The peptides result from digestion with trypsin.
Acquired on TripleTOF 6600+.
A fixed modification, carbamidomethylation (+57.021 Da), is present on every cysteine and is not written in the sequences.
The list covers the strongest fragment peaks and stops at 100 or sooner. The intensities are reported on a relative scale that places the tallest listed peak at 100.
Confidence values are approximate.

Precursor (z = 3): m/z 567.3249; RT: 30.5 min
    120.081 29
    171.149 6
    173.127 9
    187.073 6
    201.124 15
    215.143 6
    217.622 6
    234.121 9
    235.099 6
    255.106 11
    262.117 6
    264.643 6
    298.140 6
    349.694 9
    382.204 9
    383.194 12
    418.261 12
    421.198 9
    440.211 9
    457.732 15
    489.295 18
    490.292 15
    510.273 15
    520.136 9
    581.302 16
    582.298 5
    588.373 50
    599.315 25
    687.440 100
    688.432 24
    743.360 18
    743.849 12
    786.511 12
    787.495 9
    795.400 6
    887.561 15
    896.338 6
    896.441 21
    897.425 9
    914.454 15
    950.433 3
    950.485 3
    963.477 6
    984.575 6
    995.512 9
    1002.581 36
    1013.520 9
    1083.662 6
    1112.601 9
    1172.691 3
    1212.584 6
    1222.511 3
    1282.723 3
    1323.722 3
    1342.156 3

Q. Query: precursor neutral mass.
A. Subtract 1.00728 from the m/z and multiply the result by 3: 1698.953 Da.

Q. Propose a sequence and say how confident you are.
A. QATVQAVDTVVVATLGK, 0.99

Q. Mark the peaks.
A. 687.440: y7, 588.373: y6, 1002.581: y10, 599.315: b6, 896.441: b9-H2O, 489.295: y5, 581.302: b6-H2O, 201.124: y4-NH3++, 510.273: b5-H2O, 887.561: y9, 914.454: b9, 383.194: b4-NH3, 418.261: y4, 786.511: y8, 897.425: b9-NH3, 382.204: b4-H2O, 995.512: b10-H2O, 1013.520: b10, 1112.601: b11, 795.400: b8-H2O, 984.575: y10-H2O, 1083.662: y11-H2O, 582.298: b6-NH3, 1172.691: y12, 1282.723: b13

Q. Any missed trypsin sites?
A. Count: 0.

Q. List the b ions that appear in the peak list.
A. b6, b9, b10, b11 and b13.

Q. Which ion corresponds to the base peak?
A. The ion y7 gives the peak at m/z 687.440; it corresponds to the last 7 residues (VVATLGK), charge 1+.